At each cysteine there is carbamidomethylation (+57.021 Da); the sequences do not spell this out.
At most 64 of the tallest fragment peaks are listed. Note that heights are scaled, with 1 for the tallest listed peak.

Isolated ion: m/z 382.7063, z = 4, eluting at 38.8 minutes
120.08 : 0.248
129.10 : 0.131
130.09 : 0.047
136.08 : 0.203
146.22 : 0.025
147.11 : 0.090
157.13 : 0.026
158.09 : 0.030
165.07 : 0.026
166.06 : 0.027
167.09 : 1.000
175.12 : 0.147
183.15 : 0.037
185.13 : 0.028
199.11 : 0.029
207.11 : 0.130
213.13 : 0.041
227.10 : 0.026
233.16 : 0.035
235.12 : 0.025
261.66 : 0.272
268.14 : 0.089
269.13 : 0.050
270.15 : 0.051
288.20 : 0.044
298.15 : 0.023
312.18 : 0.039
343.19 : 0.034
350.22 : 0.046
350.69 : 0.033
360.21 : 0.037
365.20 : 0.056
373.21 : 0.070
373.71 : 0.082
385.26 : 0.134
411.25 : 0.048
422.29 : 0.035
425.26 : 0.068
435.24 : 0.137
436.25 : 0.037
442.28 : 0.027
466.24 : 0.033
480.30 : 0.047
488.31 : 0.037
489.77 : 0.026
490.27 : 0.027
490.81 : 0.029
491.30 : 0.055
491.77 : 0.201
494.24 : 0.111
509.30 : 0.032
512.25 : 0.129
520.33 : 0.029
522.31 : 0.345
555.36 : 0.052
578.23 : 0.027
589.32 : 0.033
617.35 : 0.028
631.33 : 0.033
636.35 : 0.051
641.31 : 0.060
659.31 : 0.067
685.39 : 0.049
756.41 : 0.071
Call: ERPEFIAYPHLR
Certainty: very strong, 99%
Lower-ranked matches: nothing close
Mods: none
Precursor mass error: -2.2 ppm
Explained intensity: 38%
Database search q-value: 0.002
Precursor neutral mass: 1526.796 Da
Specificity: one end was not made by the enzyme
Order not fixed by the main ion series: E1-E4
Peak assignments:
120.08 → imm(F)
136.08 → imm(Y)
158.09 → y1-NH3
175.12 → y1
213.13 → y3²⁺
261.66 → y4²⁺
268.14 → b2-H2O
269.13 → b2-NH3
288.20 → y2
343.19 → y5²⁺
365.20 → b3-H2O
425.26 → y3
494.24 → b4-H2O
512.25 → b4
522.31 → y4
659.31 → b5
756.41 → y6

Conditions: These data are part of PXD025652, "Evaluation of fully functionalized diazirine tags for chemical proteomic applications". Sample origin: Homo sapiens. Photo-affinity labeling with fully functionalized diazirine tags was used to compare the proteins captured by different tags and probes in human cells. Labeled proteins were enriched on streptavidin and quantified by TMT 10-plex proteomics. Digestion enzyme: trypsin. Tandem mass spectra were obtained on Orbitrap Fusion Lumos by means of HCD fragmentation.